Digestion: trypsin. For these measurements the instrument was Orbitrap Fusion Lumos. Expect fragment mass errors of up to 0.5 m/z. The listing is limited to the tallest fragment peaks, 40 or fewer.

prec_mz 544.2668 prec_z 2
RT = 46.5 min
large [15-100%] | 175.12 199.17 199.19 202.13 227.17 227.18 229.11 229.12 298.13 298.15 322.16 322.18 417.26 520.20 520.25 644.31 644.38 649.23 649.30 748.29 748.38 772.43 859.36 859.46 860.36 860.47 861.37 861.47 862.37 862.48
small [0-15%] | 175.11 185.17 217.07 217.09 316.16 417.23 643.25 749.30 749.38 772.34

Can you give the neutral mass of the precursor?
It comes to 1086.519 Da, via (m/z − 1.00728) × 2.

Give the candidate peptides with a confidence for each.
DLSEPEIER
Confidence in the match: confident
Other possibilities: none close

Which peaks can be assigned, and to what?
y1 175.12
b2 229.12
b3-H2O 298.15
b3 316.16
y5^2 322.18
y3 417.26
y5 643.25
y6 772.43
y7 859.46
y7 M+1 860.36

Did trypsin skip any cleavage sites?
Count: 0.

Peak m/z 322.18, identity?
At m/z 322.18 the ion is y5^2, which denotes the last 5 residues (PEIER), charge 2+.